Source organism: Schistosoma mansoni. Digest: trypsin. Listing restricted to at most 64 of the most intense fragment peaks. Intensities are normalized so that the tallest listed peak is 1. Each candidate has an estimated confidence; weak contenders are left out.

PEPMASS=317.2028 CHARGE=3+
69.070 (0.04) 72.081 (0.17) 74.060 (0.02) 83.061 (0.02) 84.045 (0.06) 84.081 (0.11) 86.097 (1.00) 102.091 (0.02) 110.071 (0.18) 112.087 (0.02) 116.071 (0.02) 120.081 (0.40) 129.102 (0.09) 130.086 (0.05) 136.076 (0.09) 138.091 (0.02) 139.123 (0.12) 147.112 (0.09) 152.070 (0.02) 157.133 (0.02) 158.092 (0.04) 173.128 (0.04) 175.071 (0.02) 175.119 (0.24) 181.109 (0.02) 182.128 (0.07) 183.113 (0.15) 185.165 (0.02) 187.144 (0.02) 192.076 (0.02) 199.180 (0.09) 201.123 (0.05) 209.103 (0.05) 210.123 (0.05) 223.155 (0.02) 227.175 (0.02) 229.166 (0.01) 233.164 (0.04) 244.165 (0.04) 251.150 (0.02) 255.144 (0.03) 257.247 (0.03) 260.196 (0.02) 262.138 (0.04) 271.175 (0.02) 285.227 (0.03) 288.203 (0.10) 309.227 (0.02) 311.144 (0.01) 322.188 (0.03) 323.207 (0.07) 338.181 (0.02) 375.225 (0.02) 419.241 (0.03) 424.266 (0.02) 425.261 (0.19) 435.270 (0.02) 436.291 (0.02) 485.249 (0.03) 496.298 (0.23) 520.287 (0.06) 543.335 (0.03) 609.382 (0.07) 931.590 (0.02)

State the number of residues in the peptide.
8 amino acid residues.

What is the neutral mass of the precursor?
It is 948.587 Da, since (m/z − 1.00728) × 3 gives that value.

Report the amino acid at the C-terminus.
That is arginine (R).

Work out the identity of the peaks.
175.119 = y1+; 288.203 = y2+; 425.261 = y3+; 496.298 = y4+; 609.382 = y5+; 158.092 = y1-NH3+; 271.175 = y2-NH3+; 210.123 = b2-H2O+; 323.207 = b3-H2O+; 436.291 = b4-H2O+; 181.109 = internal AH-CO; 199.180 = internal LI-CO; 209.103 = internal AH; 223.155 = internal HL-CO; 227.175 = internal LI; 251.150 = internal HL; 322.188 = internal IAH; 435.270 = internal LIAH; 72.081 = imm(V); 84.045 = imm(Q-NH3); 86.097 = imm(L/I); 110.071 = imm(H); 112.087 = imm(R-NH3)

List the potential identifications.
1) QVLIAHLR (secure, 99%)

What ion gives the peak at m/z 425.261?
The ion observed at m/z 425.261 is y3+. It represents the last 3 residues (HLR), charge 1+.